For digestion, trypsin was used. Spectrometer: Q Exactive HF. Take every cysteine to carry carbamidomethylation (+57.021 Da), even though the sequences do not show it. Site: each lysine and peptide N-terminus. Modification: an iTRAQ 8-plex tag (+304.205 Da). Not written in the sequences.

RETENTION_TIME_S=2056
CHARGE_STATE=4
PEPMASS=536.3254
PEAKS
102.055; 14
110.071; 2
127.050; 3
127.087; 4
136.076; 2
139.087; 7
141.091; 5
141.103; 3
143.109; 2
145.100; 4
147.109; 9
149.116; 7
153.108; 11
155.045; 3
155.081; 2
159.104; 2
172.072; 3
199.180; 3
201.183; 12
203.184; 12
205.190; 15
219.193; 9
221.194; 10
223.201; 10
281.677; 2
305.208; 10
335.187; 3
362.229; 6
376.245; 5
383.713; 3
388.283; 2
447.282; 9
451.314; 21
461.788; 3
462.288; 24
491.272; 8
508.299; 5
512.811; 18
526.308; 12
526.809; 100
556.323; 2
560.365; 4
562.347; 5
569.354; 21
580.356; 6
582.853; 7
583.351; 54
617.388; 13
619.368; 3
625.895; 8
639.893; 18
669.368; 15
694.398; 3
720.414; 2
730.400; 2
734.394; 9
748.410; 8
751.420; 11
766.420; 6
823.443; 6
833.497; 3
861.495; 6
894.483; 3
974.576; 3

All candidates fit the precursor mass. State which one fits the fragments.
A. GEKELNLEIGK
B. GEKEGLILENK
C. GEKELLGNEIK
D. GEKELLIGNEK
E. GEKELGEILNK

GEKELLIGNEK, option D.

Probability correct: 99%
Fragment matches: 102.06 = imm(E), 172.07 = int. GN, 281.68 = y2-18^2+, 305.21 = cleaved tag, 362.23 = b1, 451.31 = y1, 462.29 = b3^2+, 491.27 = b2, 526.81 = b4^2+, 562.35 = y2-18, 580.36 = y2, 583.35 = b5^2+, 639.89 = b6^2+, 694.40 = y3, 734.39 = y4-17, 751.42 = y4